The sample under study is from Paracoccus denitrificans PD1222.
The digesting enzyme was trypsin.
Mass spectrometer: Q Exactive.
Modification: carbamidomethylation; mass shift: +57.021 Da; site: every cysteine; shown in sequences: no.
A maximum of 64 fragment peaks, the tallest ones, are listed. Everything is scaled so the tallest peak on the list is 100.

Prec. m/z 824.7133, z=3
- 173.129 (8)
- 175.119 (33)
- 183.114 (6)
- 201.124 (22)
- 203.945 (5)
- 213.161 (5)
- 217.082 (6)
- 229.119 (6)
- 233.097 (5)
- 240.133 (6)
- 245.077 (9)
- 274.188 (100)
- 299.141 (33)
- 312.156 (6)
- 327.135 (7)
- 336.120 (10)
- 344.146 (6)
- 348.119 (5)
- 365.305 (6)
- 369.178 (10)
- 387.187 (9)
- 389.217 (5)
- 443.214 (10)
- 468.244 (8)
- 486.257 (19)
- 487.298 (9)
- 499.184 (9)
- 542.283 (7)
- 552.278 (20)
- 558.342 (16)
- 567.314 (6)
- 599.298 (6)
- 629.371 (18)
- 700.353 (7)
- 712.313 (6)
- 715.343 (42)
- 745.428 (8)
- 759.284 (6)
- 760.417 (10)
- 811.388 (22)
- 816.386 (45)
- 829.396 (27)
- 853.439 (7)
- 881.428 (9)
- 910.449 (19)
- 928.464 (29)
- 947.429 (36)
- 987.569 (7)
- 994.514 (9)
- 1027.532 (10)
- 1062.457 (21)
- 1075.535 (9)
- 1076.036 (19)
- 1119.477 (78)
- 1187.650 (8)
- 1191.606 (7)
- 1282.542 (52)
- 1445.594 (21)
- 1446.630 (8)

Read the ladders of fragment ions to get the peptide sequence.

The neutral mass of the precursor (m/z 824.7133, 3+) is 2471.118 Da.

The y ions, taken from the C-terminus, build up from water plus a proton (19.018):
y1 175.119: +156.101 = R
y2 274.188: +99.069 = V
y3 389.217: +115.029 = D
y4 552.278: +163.061 = Y
y5 715.343: +163.065 = Y
y6 816.386: +101.043 = T
y7 947.429: +131.043 = M
y8 1062.457: +115.028 = D
y9 1119.477: +57.020 = G
y10 1282.542: +163.065 = Y
y11 1445.594: +163.052 = Y
Difference between MH+ and the last y ion: 1026.53 = an unread stretch

We read the b series from the N-terminus, starting from a proton (1.007):
b2 201.124: +200.117 = maybe L/I + S, or T + V; order not shown
b ion 387.187: +186.063 = maybe W, or A + D, or E + G; order not shown
b ion 486.257: +99.070 = V
b ion 700.353: +214.096 = maybe D + V; order not shown
b ion 829.396: +129.043 = E
b ion 928.464: +99.068 = V
b ion 1027.532: +99.068 = V

Putting the steps together: <200.117><186.063>V<214.096>EVVYYGDMTYYDVR. This is not a full sequence.

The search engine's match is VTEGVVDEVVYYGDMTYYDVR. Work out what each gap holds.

VT weighs 200.116, for the gap of 200.117.
EG weighs 186.064, for the gap of 186.063.
VD weighs 214.095, for the gap of 214.096.
Peptide mass: 2471.120 Da (calculated).

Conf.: 0.99
Ion assignments: {"175.12": "y1", "274.19": "y2", "389.22": "y3", "552.28": "y4", "715.34": "y5", "816.39": "y6", "947.43": "y7", "1062.46": "y8", "1119.48": "y9", "1282.54": "y10", "1445.59": "y11", "201.12": "b2", "387.19": "b4", "486.26": "b5", "700.35": "b7", "829.40": "b8", "928.46": "b9", "1027.53": "b10", "183.11": "b2-H2O", "312.16": "b3-H2O", "369.18": "b4-H2O", "468.24": "b5-H2O", "567.31": "b6-H2O", "811.39": "b8-H2O", "910.45": "b9-H2O", "173.13": "a2", "217.08": "internal DE-CO", "229.12": "internal EV", "233.10": "internal MT", "245.08": "internal DE", "299.14": "internal YY-CO", "327.14": "internal YY", "336.12": "internal YGD", "344.15": "internal VDE", "443.21": "internal VVDE", "499.18": "internal YYGD"}